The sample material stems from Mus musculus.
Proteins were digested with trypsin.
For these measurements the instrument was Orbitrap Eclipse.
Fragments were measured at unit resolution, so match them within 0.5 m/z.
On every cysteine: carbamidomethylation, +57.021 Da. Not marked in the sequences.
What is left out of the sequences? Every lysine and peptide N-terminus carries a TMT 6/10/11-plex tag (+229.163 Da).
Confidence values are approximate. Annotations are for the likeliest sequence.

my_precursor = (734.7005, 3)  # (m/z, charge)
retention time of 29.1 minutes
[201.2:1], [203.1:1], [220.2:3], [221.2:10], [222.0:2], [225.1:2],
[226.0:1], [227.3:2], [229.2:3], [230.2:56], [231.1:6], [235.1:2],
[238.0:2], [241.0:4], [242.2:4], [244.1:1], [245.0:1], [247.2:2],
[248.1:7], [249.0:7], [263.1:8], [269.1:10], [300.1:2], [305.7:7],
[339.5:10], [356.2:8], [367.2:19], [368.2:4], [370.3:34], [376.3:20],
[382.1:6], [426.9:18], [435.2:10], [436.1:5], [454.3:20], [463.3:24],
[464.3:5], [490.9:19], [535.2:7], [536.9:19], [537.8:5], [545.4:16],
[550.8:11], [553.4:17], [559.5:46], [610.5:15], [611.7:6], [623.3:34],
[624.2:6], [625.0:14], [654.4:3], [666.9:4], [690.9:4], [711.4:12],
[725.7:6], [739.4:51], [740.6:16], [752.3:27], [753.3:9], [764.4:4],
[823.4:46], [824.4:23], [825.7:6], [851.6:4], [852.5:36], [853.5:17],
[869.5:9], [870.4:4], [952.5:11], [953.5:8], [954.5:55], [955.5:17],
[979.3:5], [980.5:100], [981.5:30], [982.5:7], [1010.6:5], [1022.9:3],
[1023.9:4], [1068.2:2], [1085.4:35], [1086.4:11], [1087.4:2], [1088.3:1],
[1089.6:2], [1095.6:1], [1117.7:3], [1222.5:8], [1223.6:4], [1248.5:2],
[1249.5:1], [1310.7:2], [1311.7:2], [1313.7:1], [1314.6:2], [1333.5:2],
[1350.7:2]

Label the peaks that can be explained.
305.7 -> b(4)++ | 367.2 -> b(1) | 368.2 -> b(1) isotope | 370.3 -> b(5)++ | 376.3 -> y(1) | 426.9 -> b(6)++ | 454.3 -> b(2) | 463.3 -> y(2) | 464.3 -> y(2) isotope | 490.9 -> b(7)++ | 553.4 -> b(3) | 559.5 -> b(8)++ | 623.3 -> y(3) | 624.2 -> y(3) isotope | 625.0 -> b(9)++ | 666.9 -> y(9)-H2O++ | 711.4 -> a(5) | 739.4 -> b(5) | 752.3 -> y(4) | 753.3 -> y(4) isotope | 823.4 -> y(5) | 824.4 -> y(5) isotope | 852.5 -> b(6) | 853.5 -> b(6) isotope | 954.5 -> y(6) | 955.5 -> y(6) isotope | 980.5 -> b(7) | 981.5 -> b(7) isotope | 1085.4 -> y(7) | 1086.4 -> y(7) isotope | 1117.7 -> b(8) | 1222.5 -> y(8) | 1223.6 -> y(8) isotope | 1350.7 -> y(9)

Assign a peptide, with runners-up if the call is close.
HSVGELQHMMAECSK
Reliability: 0.99

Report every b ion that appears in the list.
b1, b2, b3, b4, b5, b6, b7, b8 and b9.